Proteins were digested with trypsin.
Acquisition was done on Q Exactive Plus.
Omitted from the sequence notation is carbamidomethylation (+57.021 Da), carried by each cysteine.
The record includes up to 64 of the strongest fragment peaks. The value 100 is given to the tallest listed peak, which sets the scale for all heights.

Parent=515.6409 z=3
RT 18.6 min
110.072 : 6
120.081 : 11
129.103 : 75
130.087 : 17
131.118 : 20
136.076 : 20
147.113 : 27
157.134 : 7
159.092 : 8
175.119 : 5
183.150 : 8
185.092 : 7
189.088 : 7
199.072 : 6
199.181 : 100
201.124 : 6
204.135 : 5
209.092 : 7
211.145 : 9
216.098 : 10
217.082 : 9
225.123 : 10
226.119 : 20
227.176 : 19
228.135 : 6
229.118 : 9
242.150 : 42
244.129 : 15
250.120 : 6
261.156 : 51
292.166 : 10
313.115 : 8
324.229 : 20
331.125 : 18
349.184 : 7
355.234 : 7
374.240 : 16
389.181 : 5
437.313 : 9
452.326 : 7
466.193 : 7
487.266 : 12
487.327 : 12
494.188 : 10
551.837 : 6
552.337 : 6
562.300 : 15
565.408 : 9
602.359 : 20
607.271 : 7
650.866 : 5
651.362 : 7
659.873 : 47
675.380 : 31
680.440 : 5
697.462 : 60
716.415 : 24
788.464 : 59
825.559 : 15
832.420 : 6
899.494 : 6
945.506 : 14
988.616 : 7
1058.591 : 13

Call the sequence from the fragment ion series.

Precursor m/z = 515.6409, charge = 3+, neutral mass = 1543.901 Da.

y ions read from the C-terminal end; the starting point is water plus a proton (19.018):
y1 147.113: +128.095 = K
y2 261.156: +114.043 = N
y3 374.240: +113.084 = L/I
y4 487.327: +113.087 = L/I
y6 697.462: +210.135 = maybe L/I + P; order not shown
y7 825.559: +128.097 = K
y8 988.616: +163.057 = Y
From: last y ion; to: whole peptide (MH+); difference: 556.29 = an unassigned stretch

b series (read from the N-terminus; start 1.007, a proton):
b2 227.176: +226.169 = a gap consistent with L/I + L/I
b 945.506: +718.330 = an unassigned stretch
b 1058.591: +113.085 = L/I

b 227.176 plus y 988.616 differs from the neutral mass plus two protons by 330.12 = an unassigned stretch
b 945.506 plus y 697.462 differs from the neutral mass plus two protons by 97.05 = P

These steps get as far as [gap 226.169][gap 330.12]YKPLLLNK, leaving the gaps open. Any L could be I.

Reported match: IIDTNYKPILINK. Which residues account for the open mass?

226.169: II, 226.168 by calculation
330.12: DTN, 330.118 by calculation
Its calculated mass is 1543.897 Da, and the precursor gives 1543.901.

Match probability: 99%
Fragment ions: {"199.181": "a2+", "129.103": "y1-H2O+", "697.462": "y6+", "261.156": "y2+", "659.873": "y11++", "147.113": "y1+", "716.415": "y12++", "602.359": "y10++", "136.076": "imm(Y)", "324.229": "PIL internal", "227.176": "b2+", "331.125": "DTN internal", "130.087": "y1-NH3+", "374.240": "y3+", "825.559": "y7+", "244.129": "y2-NH3+", "945.506": "b8+", "1058.591": "b9+", "487.327": "y4+", "494.188": "DTNY internal", "292.166": "YK internal", "216.098": "TN internal", "211.145": "PI internal", "217.082": "DT internal", "229.118": "ID internal", "437.313": "PILI internal", "313.115": "DTN-H2O internal", "183.150": "PI-CO internal", "189.088": "DT-CO internal", "988.616": "y8+", "651.362": "y11-NH3++", "452.326": "KPIL internal", "552.337": "y9++ isotope", "551.837": "y9++", "201.124": "ID-CO internal", "199.072": "DT-H2O internal", "228.135": "IN internal", "650.866": "y11-H2O++", "680.440": "y6-NH3+"}